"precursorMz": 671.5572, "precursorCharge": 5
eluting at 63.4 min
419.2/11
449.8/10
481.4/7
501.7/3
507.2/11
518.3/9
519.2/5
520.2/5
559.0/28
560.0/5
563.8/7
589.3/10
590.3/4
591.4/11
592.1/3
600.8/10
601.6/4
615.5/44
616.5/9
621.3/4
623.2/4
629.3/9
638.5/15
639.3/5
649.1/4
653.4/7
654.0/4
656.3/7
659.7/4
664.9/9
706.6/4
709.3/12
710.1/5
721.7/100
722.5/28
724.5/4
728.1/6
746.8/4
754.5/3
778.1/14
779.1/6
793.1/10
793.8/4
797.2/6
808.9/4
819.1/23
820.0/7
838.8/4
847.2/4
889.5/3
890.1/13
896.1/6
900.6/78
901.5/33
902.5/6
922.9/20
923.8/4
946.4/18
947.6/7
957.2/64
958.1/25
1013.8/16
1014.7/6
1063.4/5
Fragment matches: {"419.2": "y(4)", "518.3": "y(5)", "589.3": "y(6)", "559.0": "y(11)++", "615.5": "y(12)++", "721.7": "y(14)++", "778.1": "y(15)++", "819.1": "b(15)++", "900.6": "b(16)++", "600.8": "b(16)+++", "957.2": "b(17)++", "638.5": "b(17)+++", "1013.8": "b(18)++", "709.3": "b(19)+++", "922.9": "b(25)+++", "946.4": "b(26)+++", "590.3": "y(6) iso1"}
Best match: GKHKAEYTPHVDTGDYIIVLNADKVAVTGNK (0.90)
Modified residues: none
Calculated monoisotopic mass: 3352.7416 Da
Matched intensity: 58%
Cleavages seen: 9 of 30
Residues whose order the peaks leave open: G1-D15, N21-V25, T28-K31

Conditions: Digestion: trypsin. MS/MS on LTQ Orbitrap Elite, fragmentation by CID. The fragment scans are low resolution (about ±0.5 m/z).